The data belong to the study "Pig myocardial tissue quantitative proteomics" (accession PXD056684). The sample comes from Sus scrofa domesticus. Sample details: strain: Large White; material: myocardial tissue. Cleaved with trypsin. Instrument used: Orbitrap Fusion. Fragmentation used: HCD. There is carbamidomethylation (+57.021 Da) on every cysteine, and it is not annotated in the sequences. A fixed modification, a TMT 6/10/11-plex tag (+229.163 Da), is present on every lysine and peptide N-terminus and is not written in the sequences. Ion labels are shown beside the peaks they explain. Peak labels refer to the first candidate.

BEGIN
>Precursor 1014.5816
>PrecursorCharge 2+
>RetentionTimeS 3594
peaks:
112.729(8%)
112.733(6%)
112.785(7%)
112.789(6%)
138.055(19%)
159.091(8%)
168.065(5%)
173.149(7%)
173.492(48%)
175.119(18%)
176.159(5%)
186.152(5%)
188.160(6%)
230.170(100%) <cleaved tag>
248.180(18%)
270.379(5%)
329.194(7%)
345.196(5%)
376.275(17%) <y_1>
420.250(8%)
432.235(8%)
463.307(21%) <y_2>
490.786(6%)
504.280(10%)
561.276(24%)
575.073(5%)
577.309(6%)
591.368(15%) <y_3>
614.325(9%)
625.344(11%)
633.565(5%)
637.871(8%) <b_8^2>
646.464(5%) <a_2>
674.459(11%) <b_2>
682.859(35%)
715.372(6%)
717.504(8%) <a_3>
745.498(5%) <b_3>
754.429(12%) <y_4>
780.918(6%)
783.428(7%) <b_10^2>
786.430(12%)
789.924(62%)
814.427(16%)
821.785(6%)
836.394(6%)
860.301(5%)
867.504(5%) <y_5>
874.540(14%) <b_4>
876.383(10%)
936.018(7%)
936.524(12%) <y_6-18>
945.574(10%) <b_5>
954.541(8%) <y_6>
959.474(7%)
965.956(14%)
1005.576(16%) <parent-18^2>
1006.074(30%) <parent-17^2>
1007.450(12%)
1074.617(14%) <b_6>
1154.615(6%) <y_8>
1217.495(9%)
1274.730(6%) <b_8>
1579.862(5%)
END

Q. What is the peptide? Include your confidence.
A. SKAEAESLYQSK [confident, 99%]

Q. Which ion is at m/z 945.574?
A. Ion: b_5. m/z: 945.574. Corresponds to the first 5 residues (SKAEA), charge 1+.

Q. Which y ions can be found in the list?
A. y1, y2, y3, y4, y5, y6 and y8.

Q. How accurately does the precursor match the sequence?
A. The theoretical m/z is 1014.5827, which gives an error of -1.0 ppm.